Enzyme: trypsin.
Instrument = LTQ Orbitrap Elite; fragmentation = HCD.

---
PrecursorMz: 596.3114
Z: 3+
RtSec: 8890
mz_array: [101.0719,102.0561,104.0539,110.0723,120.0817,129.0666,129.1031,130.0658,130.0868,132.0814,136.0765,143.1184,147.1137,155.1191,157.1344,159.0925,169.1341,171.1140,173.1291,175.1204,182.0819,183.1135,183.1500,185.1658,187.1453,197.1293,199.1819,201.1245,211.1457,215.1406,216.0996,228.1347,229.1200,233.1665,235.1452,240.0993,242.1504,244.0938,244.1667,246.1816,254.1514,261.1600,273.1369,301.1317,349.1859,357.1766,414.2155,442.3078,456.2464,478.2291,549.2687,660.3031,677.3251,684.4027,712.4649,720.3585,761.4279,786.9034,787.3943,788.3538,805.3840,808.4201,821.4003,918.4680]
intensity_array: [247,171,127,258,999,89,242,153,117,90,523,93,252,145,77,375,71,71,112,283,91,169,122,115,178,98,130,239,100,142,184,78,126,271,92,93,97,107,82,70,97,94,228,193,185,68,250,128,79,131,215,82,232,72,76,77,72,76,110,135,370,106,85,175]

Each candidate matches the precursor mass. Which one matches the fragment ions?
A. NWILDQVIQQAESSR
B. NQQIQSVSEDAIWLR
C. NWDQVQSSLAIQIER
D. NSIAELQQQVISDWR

A, which is NWILDQVIQQAESSR.

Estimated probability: 99%
Identified fragments:
immonium W 159.0925
y7 805.3840
y1 175.1204
b3 414.2155
immonium Q 101.0719
y6 677.3251
a2 273.1369
y5 549.2687
b2 301.1317
y3 349.1859
y8 918.4680
immonium E 102.0561
y7-NH3 788.3538
y4 478.2291
y6-NH3 660.3031
int(LDQV) 456.2464
int(LDQ) 357.1766